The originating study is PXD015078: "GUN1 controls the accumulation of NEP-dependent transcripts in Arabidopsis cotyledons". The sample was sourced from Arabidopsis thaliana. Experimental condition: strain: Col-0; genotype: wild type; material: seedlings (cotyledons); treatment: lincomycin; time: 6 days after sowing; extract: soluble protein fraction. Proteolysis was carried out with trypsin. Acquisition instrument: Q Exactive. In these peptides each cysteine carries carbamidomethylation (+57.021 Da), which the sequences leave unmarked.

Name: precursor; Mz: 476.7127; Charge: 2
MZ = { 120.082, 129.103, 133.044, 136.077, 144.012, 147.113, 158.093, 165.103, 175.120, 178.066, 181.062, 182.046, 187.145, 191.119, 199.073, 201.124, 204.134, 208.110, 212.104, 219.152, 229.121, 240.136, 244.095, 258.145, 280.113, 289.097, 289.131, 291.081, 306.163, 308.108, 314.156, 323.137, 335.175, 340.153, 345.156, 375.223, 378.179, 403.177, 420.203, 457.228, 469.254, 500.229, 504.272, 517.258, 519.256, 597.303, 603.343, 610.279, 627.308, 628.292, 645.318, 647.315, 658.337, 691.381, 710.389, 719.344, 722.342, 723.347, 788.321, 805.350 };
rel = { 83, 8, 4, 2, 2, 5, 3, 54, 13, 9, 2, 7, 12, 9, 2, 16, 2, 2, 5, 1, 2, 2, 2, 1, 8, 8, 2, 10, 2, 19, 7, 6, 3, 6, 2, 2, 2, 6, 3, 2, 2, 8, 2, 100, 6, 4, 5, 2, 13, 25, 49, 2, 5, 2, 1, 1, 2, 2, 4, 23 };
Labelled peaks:
y1 175.120
y2 306.163
y3 420.203
y4 517.258
y5 645.318
y6 805.350
y6++ 403.177
b2 308.108
y1-NH3 158.093
y2-NH3 289.131
y4-NH3 500.229
y5-NH3 628.292
y6-NH3 788.321
a2 280.113
internal-PN 212.104
internal-CQ 289.097
Imm-F 120.082
Imm-C(cam) 133.044
Top candidate: FCQPNMR - very strong, 99%
Modified residues: only the fixed ones
Chemical formula: C39H61N13O11S2
Monoisotopic mass: 951.4055 Da
Cleavages seen: 6 of 6
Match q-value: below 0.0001
Observed mass: 951.411 Da